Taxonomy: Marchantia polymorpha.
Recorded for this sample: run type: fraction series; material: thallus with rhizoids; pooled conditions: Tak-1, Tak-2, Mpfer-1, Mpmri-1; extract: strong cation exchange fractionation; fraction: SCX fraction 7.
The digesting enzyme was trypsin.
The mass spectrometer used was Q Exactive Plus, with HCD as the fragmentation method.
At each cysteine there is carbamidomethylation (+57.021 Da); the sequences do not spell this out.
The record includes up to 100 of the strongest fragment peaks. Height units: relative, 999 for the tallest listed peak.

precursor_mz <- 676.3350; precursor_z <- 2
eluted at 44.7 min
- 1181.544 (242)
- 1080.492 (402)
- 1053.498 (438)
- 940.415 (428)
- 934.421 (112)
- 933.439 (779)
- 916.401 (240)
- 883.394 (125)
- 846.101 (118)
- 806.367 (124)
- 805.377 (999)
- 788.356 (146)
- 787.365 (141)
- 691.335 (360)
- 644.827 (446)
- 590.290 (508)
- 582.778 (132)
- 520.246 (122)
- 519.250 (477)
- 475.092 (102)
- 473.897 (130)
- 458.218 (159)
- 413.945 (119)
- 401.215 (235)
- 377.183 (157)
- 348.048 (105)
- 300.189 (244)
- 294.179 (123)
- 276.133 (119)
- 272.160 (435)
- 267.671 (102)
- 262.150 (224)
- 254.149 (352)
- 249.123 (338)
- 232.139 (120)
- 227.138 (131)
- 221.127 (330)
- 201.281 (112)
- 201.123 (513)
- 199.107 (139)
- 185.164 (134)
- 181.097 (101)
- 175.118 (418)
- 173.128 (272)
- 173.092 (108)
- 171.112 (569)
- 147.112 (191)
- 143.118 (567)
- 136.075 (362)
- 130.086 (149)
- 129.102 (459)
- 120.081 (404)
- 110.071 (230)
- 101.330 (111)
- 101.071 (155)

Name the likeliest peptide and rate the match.
GITFQNTAGAESR
ID confidence: 99%

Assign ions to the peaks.
805.377 (y8+), 933.439 (y9+), 171.112 (b2+), 143.118 (a2+), 590.290 (y6+), 519.250 (y5+), 272.160 (b3+), 175.118 (y1+), 120.081 (imm. F), 691.335 (y7+), 254.149 (b3-H2O+), 249.123 (int(TF)), 221.127 (int(TF-CO)), 1181.544 (y11+), 916.401 (y9-NH3+), 401.215 (b4-H2O+), 262.150 (y2+), 458.218 (y9-H2O++), 377.183 (int(TFQ)), 101.071 (imm. Q), 788.356 (y8-NH3+), 787.365 (y8-H2O+), 276.133 (int(FQ)), 173.092 (int(TA))

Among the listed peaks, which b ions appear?
b2 and b3.

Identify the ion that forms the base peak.
The peak at m/z 805.377 comes from y8+, that is, the last 8 residues (NTAGAESR), charge 1+.

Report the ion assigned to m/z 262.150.
m/z 262.150 is labelled y2+, which refers to the last 2 residues (SR), charge 1+.

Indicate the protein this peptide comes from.
Pectinesterase (AXG93_4295s2050, A0A176WAU6), residues 340 to 352 (not unique: other genes encoding it, 1).